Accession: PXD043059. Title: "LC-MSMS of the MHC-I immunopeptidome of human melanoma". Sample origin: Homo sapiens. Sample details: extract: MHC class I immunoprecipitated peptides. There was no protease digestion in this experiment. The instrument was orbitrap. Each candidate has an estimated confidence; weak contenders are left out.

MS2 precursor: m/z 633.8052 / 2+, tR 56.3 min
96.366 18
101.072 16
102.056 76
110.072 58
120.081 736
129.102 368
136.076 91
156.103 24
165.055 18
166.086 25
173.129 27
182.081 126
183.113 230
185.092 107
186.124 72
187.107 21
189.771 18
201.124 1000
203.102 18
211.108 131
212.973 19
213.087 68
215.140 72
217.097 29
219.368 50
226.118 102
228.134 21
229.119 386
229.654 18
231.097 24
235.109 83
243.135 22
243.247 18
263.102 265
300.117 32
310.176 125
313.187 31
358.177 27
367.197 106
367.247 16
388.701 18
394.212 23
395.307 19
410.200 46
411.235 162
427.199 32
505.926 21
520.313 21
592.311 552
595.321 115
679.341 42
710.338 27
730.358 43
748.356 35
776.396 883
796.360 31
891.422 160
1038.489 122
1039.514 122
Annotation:
  101.07 imm Q
  102.06 a(1)
  120.08 imm F
  136.08 imm Y
  182.08 y(1)
  185.09 int(PS)
  186.12 int(GK)
  201.12 a(2)
  211.11 b(2)-H2O
  213.09 int(DP)
  226.12 int(PQ)
  229.12 b(2)
  235.11 int(FD-CO)
  263.10 int(FD)
  300.12 int(DPS)
  310.18 y(2)
  358.18 b(3)-H2O
  367.20 y(3)
  388.70 y(7)^2
  411.24 int(PQGK)
  592.31 y(5)
  595.32 int(PSPQGK)
  679.34 y(6)
  776.40 y(7)
  891.42 y(8)
  1038.49 y(9)
What it could be:
* EVFDPSPQGKY	0.99
Molecular formula: C58H83N13O19; Calculated monoisotopic mass: 1265.5928 Da; Precursor mass error: +2.4 ppm; Share of listed intensity explained: 78%; Bonds covered: 8 of 10; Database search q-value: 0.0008; From protein: Voltage-dependent L-type calcium channel subunit beta-1 (CACNB1, Q02641); Residues: 21-31; Species: Homo sapiens; Neutral mass: 1265.596 Da; Residues whose order the peaks leave open: E1-V2, P7-Q8